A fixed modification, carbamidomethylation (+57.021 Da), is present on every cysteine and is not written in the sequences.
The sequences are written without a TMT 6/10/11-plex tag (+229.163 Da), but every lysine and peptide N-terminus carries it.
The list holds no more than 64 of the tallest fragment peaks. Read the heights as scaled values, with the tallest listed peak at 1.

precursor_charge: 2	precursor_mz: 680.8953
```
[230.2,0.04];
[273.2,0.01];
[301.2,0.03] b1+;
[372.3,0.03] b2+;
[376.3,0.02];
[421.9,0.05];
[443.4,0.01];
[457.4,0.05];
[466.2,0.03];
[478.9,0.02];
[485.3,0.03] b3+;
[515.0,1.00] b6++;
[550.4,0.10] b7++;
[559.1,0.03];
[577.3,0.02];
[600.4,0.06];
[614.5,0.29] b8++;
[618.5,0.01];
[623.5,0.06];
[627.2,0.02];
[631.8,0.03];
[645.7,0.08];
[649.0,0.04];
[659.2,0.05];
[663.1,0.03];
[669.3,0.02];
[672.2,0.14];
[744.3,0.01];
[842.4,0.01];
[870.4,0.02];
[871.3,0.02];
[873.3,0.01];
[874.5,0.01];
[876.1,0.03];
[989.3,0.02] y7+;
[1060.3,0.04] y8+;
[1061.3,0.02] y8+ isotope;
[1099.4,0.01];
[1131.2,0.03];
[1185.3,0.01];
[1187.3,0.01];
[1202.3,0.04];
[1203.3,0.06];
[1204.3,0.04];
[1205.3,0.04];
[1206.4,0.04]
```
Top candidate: AALKADAQD, 0.99
Modifications: only the fixed ones
Molecular formula: C53[13C]8H103N13[15N]2O19
Monoisotopic mass: 1359.7764 Da
Share of listed intensity explained: 57%
Cleavages seen: 6 of 8
Source protein: Small ribosomal subunit protein mS25 (MRPS25, P82663)
Taxon: Homo sapiens
Measured neutral mass: 1359.776 Da

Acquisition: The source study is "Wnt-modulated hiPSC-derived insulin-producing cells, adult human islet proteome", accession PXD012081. The material is from Homo sapiens. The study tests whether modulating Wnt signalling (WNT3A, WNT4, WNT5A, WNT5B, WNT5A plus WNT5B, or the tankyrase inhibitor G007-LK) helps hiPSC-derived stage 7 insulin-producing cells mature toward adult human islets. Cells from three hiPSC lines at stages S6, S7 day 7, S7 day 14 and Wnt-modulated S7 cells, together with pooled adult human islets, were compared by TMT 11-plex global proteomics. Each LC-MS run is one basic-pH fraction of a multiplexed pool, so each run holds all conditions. Sample details: run type: fraction series; material: hiPSC-derived pancreatic endocrine cells and adult pancreatic islets (mixed in TMT pool); extract: basic pH reversed-phase peptide fraction. The peptides come from proteins digested with trypsin. Peptides were fragmented with CID and the spectra were recorded on Orbitrap Fusion. Expect fragment mass errors of up to 0.5 m/z.